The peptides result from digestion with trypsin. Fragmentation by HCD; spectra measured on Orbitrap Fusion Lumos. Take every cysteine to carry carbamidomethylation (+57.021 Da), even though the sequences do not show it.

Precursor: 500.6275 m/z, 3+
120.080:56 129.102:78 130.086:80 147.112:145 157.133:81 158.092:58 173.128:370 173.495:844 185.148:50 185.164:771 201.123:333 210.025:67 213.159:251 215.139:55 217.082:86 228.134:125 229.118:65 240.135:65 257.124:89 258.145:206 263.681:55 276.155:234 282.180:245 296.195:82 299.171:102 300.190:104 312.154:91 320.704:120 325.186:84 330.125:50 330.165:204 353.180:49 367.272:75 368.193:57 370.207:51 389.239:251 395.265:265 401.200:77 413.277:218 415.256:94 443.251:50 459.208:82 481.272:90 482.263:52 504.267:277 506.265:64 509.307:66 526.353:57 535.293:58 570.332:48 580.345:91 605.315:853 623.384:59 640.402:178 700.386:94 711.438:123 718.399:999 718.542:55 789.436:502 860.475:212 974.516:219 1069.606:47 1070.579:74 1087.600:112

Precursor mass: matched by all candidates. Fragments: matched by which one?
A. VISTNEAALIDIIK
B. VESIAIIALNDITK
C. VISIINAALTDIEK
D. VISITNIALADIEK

C, sequence VISIINAALTDIEK. Matching b and y ions: 3 for A, 2 for B, 16 for C and 8 for D.

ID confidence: high, 99%
Fragment assignments:
- y1-H2O, 129.10
- y1-NH3, 130.09
- y1, 147.11
- IS-CO internal, 173.13
- a2, 185.16
- IS internal, 201.12
- b2, 213.16
- LT internal, 215.14
- TD internal, 217.08
- IN internal, 228.13
- DI internal, 229.12
- NAA internal, 257.12
- y2-H2O, 258.15
- y2, 276.16
- b3-H2O, 282.18
- INA internal, 299.17
- b3, 300.19
- LTD-H2O internal, 312.15
- LTD internal, 330.17
- INAA internal, 370.21
- y3, 389.24
- b4-H2O, 395.27
- ALTD internal, 401.20
- b4, 413.28
- LTDI internal, 443.25
- TDIE internal, 459.21
- y4, 504.27
- b5, 526.35
- y10-H2O^2, 535.29
- y5, 605.32
- b6-NH3, 623.38
- b6, 640.40
- y6-H2O, 700.39
- b7, 711.44
- y6, 718.40
- y7, 789.44
- y8, 860.48
- y9, 974.52
- y10-NH3, 1070.58
- y10, 1087.60